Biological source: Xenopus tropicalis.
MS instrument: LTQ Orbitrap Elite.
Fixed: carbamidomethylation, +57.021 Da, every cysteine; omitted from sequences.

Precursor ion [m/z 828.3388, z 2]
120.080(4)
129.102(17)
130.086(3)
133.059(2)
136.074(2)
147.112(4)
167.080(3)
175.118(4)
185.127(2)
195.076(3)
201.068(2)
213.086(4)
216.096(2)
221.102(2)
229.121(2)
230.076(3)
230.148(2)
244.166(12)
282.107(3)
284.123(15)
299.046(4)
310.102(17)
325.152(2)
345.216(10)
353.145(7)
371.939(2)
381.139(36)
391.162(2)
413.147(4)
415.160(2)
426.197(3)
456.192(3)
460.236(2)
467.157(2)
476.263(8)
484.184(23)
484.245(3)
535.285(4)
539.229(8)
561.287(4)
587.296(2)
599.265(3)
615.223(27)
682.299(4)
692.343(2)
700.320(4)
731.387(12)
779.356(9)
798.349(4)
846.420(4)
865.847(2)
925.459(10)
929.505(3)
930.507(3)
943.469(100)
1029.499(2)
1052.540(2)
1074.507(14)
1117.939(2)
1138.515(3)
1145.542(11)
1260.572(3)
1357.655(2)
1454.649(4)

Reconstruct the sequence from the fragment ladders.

Since the precursor at m/z 828.3388 has charge 2+, its neutral mass is 1654.663 Da.

y-ion series, C-terminus onward, starting at 19.018 (water plus a proton):
y1 147.112: +128.094 = K
y2 244.166: +97.054 = P
y3 345.216: +101.050 = T
y4 460.236: +115.020 = D
y5 561.287: +101.051 = T
y7 731.387: +170.100 = a gap that could be A + V, or G + L/I
y8 846.420: +115.033 = possibly D
y9 943.469: +97.049 = P
y10 1074.507: +131.038 = M
y11 1145.542: +71.035 = A
y12 1260.572: +115.030 = D
From the final y ion to the whole peptide (MH+): 395.10 = a gap of unknown composition

From these steps alone: (395.10 Da)DAMP(115.033 Da)(170.100 Da)TDTPK.

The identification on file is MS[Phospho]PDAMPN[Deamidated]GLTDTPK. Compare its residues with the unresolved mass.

MS[Phospho]P accounts for the 395.10 gap (calc. 395.092).
N[Deamidated] accounts for the 115.033 gap (calc. 115.027).
GL accounts for the 170.100 gap (calc. 170.106).
Calculated mass 1654.662 Da; observed 1654.663 Da.

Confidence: 0.99
Fragment matches: 129.102 (y1-H2O); 130.086 (y1-NH3); 147.112 (y1); 201.068 (b2-H3PO4); 213.086 (internal PD); 244.166 (y2); 284.123 (internal PDA); 299.046 (b2); 345.216 (y3); 413.147 (b4-H3PO4); 415.160 (internal PDAM); 460.236 (y4); 484.184 (b5-H3PO4); 484.245 (internal PN[Deamidated]GLT); 561.287 (y5); 599.265 (internal PN[Deamidated]GLTD); 615.223 (b6-H3PO4); 731.387 (y7); 779.356 (p-H3PO4++); 846.420 (y8); 925.459 (y9-H2O); 943.469 (y9); 1074.507 (y10); 1145.542 (y11); 1260.572 (y12); 1357.655 (y13)